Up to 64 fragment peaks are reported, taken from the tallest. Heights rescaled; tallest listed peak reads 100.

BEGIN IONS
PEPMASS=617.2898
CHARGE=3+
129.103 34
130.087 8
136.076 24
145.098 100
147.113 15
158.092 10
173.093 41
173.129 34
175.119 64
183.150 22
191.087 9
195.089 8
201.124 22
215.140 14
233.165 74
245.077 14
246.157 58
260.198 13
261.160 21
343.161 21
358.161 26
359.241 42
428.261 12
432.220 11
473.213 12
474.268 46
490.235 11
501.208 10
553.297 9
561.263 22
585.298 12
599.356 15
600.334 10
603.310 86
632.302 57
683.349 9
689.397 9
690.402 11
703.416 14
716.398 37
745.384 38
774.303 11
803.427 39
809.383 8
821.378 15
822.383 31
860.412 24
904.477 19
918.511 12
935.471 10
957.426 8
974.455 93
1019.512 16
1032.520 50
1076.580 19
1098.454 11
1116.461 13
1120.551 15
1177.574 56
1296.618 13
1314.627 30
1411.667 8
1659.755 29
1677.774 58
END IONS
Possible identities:
* TAFTDHGTDTSLEDIAR (prob. 0.99)
Calculated monoisotopic mass: 1848.8490 Da
Precursor error: -0.8 ppm
Explained intensity: 53%
Cleavages seen: 13 of 16
From protein: HTH-type transcriptional repressor KstR2 (kstR5, A0ABY3Z0C3)
Protein positions: 31-47
Species: Streptomyces rimosus
Measured neutral mass: 1848.848 Da
Ions assigned: a2 at 145.10, y5 at 603.31, y1 at 175.12, y2 at 246.16, y15 at 1677.77, y11 at 1177.57, y4 at 474.27, y3 at 359.24, b2 at 173.09, y7 at 803.43, y6 at 716.40, internal SL-CO at 173.13, y12 at 1314.63, y15-H2O at 1659.76, internal LED at 358.16, internal SL at 201.12, y8 at 904.48, y9 at 1019.51, y10 at 1120.55, internal ED at 245.08, b11-H2O at 1116.46, y12-H2O at 1296.62, y5-H2O at 585.30, y1-NH3 at 158.09, internal FTDH at 501.21, internal HG at 195.09

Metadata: Species: Streptomyces rimosus subsp. rimosus. Multi-omics comparison of wild-type Streptomyces rimosus with a classical-mutagenesis oxytetracycline hyperproducer, and a derivative in which the oxytetracycline cluster was deleted, grown in mannitol minimal medium. Label-free proteomes were taken during the oxytetracycline production phase (24 h) in biological triplicates. The runs here are MaxQuant peak-list partitions that each contain spectra from all samples. Experimental condition: material: cells. Protease used: trypsin. Which instrument? Q Exactive HF. Fragment peaks have been charge-reduced to 1+ wherever their charge could be determined.